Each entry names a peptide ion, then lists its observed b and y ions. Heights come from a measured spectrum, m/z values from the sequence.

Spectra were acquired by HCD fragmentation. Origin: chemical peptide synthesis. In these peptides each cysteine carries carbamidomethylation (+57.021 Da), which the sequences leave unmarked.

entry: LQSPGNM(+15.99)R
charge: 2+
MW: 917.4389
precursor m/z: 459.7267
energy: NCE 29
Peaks
175.119|0.18 = y1; 242.150|0.63 = b2; 295.639|0.24 = y5^2; 322.154|0.12 = y2; 329.182|0.20 = b3; 339.155|0.10 = y6^2; 493.219|0.04 = y4; 590.271|0.56 = y5; 677.304|1.00 = y6

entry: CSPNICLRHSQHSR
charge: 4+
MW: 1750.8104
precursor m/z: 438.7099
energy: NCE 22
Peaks
175.119|0.02 = y1; 200.109|0.01 = y3^2; 248.070|0.11 = b2; 262.151|0.01 = y2; 307.654|0.01 = y5^2; 394.197|0.02 = y9^3; 399.210|0.02 = y3; 431.891|0.02 = y10^3; 454.234|0.01 = y7^2; 469.906|0.04 = y11^3;
502.257|1.00 = y12^3; 510.776|0.01 = y8^2; 527.268|0.02 = y4; 531.267|0.07 = y13^3; 590.791|0.04 = y9^2; 614.300|0.01 = y5; 647.333|0.03 = y10^2; 704.355|0.03 = y11^2

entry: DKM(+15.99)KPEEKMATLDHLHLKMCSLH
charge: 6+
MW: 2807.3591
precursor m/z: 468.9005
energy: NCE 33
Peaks
156.077|1.00 = y1; 244.129|0.07 = b2; 269.161|0.08 = y2; 324.136|0.04 = y5^2; 342.505|0.06 = y8^3; 356.193|0.04 = y3; 373.181|0.02 = b6^2; 380.200|0.04 = y9^3; 388.183|0.02 = y6^2; 425.886|0.06 = y10^3;
444.725|0.07 = y7^2; 464.229|0.05 = y11^3; 501.750|0.03 = b8^2; 501.923|0.07 = y12^3; 511.914|0.01 = b13^3; 513.255|0.11 = y8^2; 516.224|0.06 = y4; 519.260|0.02 = b4; 535.606|0.08 = y13^3; 559.285|0.04 = y14^3;
569.797|0.05 = y9^2; 595.295|0.01 = b15^3; 616.312|0.03 = b5; 638.326|0.04 = y10^2; 647.264|0.06 = y5; 695.840|0.05 = y11^2; 752.382|0.03 = y12^2; 767.368|0.02 = b13^2; 775.359|0.04 = y6; 888.443|0.01 = y7;
1025.502|0.01 = y8

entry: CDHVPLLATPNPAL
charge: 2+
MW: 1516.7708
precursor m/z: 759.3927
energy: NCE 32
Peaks
203.139|0.03 = y2; 300.192|1.00 = y3; 413.124|0.37 = b3; 414.235|0.09 = y4; 453.729|0.03 = b8^2; 511.287|0.36 = y5; 512.192|0.64 = b4; 609.245|0.03 = b5; 612.335|0.04 = y6; 658.327|0.02 = b12^2;
722.329|0.09 = b6; 835.413|0.21 = b7; 906.450|0.28 = b8; 1007.498|0.35 = b9; 1218.594|0.24 = b11

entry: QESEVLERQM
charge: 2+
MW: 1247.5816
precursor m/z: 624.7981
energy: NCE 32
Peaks
150.058|0.04 = y1; 258.108|0.18 = b2; 345.140|0.09 = b3; 434.218|0.25 = y3; 550.273|0.09 = b9^2; 563.261|0.48 = y4; 676.345|1.00 = y5; 775.413|0.58 = y6; 904.456|0.24 = y7; 991.488|0.98 = y8;
1120.530|0.11 = y9

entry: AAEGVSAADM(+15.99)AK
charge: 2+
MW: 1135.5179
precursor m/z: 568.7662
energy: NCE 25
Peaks
143.081|0.24 = b2; 147.113|0.01 = y1; 218.150|0.01 = y2; 272.124|0.11 = b3; 329.146|0.16 = b4; 355.163|0.04 = y7^2; 365.185|0.03 = y3; 404.697|0.02 = y8^2; 428.214|0.22 = b5; 433.208|0.01 = y9^2;
480.212|0.08 = y4; 497.729|0.13 = y10^2; 515.246|0.05 = b6; 533.248|0.04 = y11^2; 551.249|0.21 = y5; 586.283|0.02 = b7; 622.286|0.21 = y6; 657.320|0.01 = b8; 709.319|1.00 = y7; 772.347|0.01 = b9;
808.387|0.11 = y8; 865.408|0.31 = y9; 919.383|0.01 = b10; 990.420|0.01 = b11; 994.451|0.09 = y10; 1065.488|0.01 = y11

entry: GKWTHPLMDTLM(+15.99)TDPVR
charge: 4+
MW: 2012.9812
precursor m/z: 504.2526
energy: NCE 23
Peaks
175.119|0.07 = y1; 186.124|0.16 = b2; 305.658|0.02 = b5^2; 367.679|0.23 = y6^2; 371.240|1.00 = y3; 410.727|0.01 = b7^2; 424.221|0.02 = y7^2; 473.251|0.01 = b4; 476.247|0.06 = b8^2; 476.565|0.17 = b12^3;
486.267|0.28 = y4; 510.248|0.02 = b13^3; 533.761|0.14 = b9^2; 548.269|0.01 = y14^3; 584.284|0.94 = b10^2; 587.315|0.73 = y5; 610.310|0.16 = b5; 640.826|0.85 = b11^2; 714.344|0.15 = b12^2; 734.350|0.35 = y6;
1167.562|0.02 = b10